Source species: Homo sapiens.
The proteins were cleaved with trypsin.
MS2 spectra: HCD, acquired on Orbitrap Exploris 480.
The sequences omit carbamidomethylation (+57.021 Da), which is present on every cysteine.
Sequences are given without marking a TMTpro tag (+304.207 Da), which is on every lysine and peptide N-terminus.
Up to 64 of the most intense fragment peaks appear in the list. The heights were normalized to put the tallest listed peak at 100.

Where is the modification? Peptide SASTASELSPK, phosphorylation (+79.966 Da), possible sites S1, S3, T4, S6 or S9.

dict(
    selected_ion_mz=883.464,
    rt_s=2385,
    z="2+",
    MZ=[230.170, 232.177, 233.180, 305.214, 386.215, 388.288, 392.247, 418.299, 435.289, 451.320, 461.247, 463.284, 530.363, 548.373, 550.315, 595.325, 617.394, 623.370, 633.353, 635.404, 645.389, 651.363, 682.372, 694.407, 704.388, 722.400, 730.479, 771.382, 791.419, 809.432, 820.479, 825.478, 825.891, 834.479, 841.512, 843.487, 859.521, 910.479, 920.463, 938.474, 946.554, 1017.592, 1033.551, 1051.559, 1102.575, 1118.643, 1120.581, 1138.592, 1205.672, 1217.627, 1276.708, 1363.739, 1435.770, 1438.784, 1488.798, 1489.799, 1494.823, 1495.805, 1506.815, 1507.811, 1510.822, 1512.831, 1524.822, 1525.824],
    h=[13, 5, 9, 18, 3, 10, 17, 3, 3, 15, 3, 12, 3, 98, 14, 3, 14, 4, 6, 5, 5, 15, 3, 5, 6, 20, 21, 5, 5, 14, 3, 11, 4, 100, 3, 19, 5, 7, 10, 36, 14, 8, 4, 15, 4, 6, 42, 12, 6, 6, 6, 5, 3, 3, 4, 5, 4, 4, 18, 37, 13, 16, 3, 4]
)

b6 at 809.432, b7 at 938.474 and b8 at 1051.559 will fit S9 but will not fit S6. A modification at S9 accounts for b4 at 651.363, b5 at 722.400 and b7 at 938.474, whereas one at T4 does not. A fit to b4 at 651.363, b5 at 722.400 and b7 at 938.474 is obtained with S9 and not with S3. So it is S9: SASTASELS(+79.97)PK.

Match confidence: 99%
Ion assignments: {"y1": 451.320, "y2": 548.373, "b1": 392.247, "b2": 463.284, "b3": 550.315, "b4": 651.363, "b5": 722.400, "b6": 809.432, "b7": 938.474, "b8": 1051.559, "y2-H2O": 530.363, "y3-H3PO4": 617.394, "y4-H3PO4": 730.479, "y5-H3PO4": 859.521, "y6-H3PO4": 946.554, "y7-H3PO4": 1017.592, "y8-H3PO4": 1118.643, "y9-H3PO4": 1205.672, "y10-H3PO4": 1276.708, "b4-H2O": 633.353, "b5-H2O": 704.388, "b6-H2O": 791.419, "b7-H2O": 920.463, "b8-H2O": 1033.551, "b9-H3PO4": 1120.581, "b10-H3PO4": 1217.627, "a2": 435.289, "a4": 623.370, "a5": 694.407, "a7": 910.479, "precursor-H3PO4^2": 834.479, "tag ion": 305.214}